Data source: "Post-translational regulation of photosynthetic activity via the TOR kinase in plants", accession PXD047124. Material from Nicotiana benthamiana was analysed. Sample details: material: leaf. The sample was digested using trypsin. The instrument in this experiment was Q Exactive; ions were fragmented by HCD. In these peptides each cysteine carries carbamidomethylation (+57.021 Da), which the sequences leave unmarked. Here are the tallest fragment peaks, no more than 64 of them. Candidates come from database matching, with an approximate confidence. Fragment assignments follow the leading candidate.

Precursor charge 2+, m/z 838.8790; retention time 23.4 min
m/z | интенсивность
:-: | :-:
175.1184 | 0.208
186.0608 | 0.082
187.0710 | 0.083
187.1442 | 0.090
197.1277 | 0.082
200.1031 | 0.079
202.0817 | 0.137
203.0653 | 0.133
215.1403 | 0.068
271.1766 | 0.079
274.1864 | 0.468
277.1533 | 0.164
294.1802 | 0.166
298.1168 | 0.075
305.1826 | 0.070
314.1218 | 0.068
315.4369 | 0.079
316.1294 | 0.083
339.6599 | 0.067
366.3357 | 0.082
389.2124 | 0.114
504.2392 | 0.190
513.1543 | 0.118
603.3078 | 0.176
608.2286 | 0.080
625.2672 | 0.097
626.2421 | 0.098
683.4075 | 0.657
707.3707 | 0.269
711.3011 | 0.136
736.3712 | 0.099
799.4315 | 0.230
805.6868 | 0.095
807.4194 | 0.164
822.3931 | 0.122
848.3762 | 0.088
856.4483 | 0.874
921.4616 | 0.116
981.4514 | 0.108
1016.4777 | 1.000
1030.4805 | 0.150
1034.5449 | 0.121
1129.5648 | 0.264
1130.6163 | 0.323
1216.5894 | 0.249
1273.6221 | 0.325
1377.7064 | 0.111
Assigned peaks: 175.1184 = y1 +R, 274.1864 = y2 +V, 389.2124 = y3 +D, 504.2392 = y4 +D, 603.3078 = y5 +V, 799.4315 = y7 +PV, 856.4483 = y8 +G, 1016.4777 = y9 +C, 1129.5648 = y10 +L, 1216.5894 = y11 +S, 1273.6221 = y12 +G, 203.0653 = b2 +SD, 197.1277 = internal PV, 202.0817 = internal NS
Proposed peptides:
1. SDNSGSLCGPVVDDVR | almost certain, 99%
PTMs: only the fixed ones
Elemental formula: C66H109N21O28S
Calculated mass: 1675.7472 Da
Cleavages seen: 12 of 15
Precursor neutral mass: 1675.743 Da
Residues the ladder does not order: S1-D2, N3-S4, P10-V11